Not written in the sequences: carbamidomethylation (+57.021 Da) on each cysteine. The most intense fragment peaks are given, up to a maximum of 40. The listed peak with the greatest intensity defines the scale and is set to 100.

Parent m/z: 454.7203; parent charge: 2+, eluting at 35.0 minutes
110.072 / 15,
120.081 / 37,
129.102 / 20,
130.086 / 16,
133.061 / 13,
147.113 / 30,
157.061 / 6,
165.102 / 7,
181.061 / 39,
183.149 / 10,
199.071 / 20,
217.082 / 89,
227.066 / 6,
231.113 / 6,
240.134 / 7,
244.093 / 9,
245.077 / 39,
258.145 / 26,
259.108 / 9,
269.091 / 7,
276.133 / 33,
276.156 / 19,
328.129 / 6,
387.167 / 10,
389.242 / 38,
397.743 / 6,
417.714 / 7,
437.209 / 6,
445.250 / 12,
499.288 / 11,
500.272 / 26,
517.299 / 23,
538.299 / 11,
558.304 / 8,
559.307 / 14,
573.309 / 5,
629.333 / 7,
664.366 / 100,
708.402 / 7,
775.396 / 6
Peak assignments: 147.113 is y1; 276.156 is y2; 389.242 is y3; 517.299 is y4; 664.366 is y5; 245.077 is b2; 129.102 is y1-H2O; 130.086 is y1-NH3; 258.145 is y2-H2O; 499.288 is y4-H2O; 500.272 is y4-NH3; 775.396 is y6-H2O; 227.066 is b2-H2O; 217.082 is a2; 276.133 is int FQ; 120.081 is immonium F
Possible identities: {"DQ[+0.9840]FQLEK": "99%"}
PTMs: deamidation on Q2
Elemental formula: C40H61N9O15
Calculated mass: 907.4287 Da
Mass error: -2.9 ppm
Explained intensity: 68%
Bonds covered: 5 of 6
Protein: Potassium channel subfamily K member 16 (KCNK16, Q96T55)
Organism: Homo sapiens

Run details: Derived from Homo sapiens. The protease used was trypsin. Fragmentation mode: HCD.